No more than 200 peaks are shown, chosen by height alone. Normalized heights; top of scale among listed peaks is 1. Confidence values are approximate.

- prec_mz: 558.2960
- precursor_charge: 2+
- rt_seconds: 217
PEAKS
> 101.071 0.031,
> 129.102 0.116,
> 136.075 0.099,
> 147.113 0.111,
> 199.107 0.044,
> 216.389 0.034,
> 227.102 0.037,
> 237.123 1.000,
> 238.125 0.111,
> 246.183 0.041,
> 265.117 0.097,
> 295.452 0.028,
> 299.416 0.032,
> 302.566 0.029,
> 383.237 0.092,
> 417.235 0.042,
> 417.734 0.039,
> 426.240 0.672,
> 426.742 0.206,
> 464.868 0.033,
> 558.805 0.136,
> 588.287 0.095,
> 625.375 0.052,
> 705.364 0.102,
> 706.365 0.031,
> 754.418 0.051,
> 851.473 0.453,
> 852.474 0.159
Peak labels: 129.102 [y1-H2O], 136.075 [Y immonium], 147.113 [y1], 199.107 [internal PE-CO], 227.102 [internal PE], 237.123 [a2], 238.125 [a2 iso1], 246.183 [y2], 265.117 [b2], 383.237 [y3], 417.235 [y7-H2O++], 417.734 [y7-H2O++ iso1], 426.240 [y7++], 426.742 [y7++ iso1], 625.375 [y5], 705.364 [internal PENKHV], 706.365 [internal PENKHV iso1], 754.418 [y6], 851.473 [y7], 852.474 [y7 iso1]
First choice: TYPENKHVK - 0.99
Modified residues: none
Calculated monoisotopic mass: 1114.5771 Da
Bonds covered: 6 of 8

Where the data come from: The protease used was trypsin. The spectra were recorded on Q Exactive HF.